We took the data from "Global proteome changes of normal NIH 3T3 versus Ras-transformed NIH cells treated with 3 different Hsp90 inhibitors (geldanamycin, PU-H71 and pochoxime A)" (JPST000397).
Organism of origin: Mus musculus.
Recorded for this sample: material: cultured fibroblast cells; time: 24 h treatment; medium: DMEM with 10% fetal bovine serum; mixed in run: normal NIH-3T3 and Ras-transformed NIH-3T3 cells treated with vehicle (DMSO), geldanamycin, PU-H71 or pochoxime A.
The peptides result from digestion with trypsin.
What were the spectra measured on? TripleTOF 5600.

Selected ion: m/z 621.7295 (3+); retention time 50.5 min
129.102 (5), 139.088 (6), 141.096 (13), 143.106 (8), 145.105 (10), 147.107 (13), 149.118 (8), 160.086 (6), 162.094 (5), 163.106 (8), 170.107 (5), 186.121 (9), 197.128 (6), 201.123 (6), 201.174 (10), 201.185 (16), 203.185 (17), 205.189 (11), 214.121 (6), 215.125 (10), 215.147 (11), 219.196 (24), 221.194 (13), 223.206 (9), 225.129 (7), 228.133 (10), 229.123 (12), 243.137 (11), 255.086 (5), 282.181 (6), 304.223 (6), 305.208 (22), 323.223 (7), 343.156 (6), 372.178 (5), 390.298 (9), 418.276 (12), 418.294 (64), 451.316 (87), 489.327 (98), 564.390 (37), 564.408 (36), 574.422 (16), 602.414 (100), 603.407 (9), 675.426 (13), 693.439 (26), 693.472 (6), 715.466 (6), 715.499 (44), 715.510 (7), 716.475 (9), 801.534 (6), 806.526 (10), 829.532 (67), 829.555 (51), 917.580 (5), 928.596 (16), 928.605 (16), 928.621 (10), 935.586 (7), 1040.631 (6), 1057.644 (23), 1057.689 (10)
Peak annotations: 602.414 b3 | 489.327 b2 | 451.316 y1 | 418.294 b1 | 829.555 b5 | 715.499 b4 | 564.408 y2 | 693.439 y3 | 1057.644 b7 | 305.208 tag ion | 574.422 a3 | 675.426 y3-H2O | 928.621 b6 | 228.133 int. LN | 806.526 y4 | 390.298 a1 | 935.586 y5 | 1040.631 b7-NH3 | 372.178 int. ELE
Plausible peptides:
1) (+304.21)-IALLNVELELK(+304.21) 0.99
Modified residues: an iTRAQ 8-plex tag on the N-terminus and an iTRAQ 8-plex tag on K11 | Intensity explained: 56% | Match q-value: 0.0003 | From protein: T-complex protein 1 subunit eta (Cct7, P80313) | Protein's organism: Mus musculus